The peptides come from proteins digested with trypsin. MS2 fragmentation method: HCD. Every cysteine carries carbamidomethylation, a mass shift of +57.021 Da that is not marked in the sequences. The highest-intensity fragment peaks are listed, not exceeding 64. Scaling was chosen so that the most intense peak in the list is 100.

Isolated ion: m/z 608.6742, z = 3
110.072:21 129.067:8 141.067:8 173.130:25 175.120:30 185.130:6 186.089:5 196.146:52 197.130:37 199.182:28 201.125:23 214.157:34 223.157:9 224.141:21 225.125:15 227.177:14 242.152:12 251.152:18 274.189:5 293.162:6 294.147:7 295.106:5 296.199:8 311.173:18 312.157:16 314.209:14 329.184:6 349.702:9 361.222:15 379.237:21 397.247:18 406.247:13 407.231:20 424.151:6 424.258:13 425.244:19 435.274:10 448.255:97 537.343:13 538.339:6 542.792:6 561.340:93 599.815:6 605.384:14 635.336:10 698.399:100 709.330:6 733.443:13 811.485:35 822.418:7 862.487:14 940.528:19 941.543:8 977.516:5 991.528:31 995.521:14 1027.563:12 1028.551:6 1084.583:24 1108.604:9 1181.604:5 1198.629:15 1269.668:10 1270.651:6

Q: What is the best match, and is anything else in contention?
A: QLSLLANGSELHISSVR
Confidence in the match: high

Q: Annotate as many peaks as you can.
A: 110.07: immonium H; 173.13: int. LS-CO; 175.12: y1; 185.13: int. LA; 186.09: int. AN; 201.13: int. LS; 214.16: a2; 223.16: int. LH-CO; 224.14: b2-H2O; 225.13: b2-NH3; 242.15: b2; 251.15: int. LH; 274.19: y2; 296.20: int. LSL-H2O; 311.17: b3-H2O; 312.16: b3-NH3; 314.21: int. LSL; 329.18: b3; 349.70: y6^2+; 361.22: y3; 406.25: y7^2+; 424.26: b4-H2O; 425.24: b4-NH3; 448.26: y4; 537.34: b5-H2O; 542.79: y10^2+; 561.34: y5; 599.82: y11^2+; 635.34: y12^2+; 698.40: y6; 811.49: y7; 940.53: y8; 995.52: b10-H2O; 1027.56: y9; 1084.58: y10; 1108.60: b11-H2O; 1181.60: y11-NH3; 1198.63: y11; 1269.67: y12
Looks chimeric with: LLEEQGIFLR (2+), giving 227.18: b2; 435.27: y3; 605.38: y5; 733.44: y6; 862.49: y7; 991.53: y8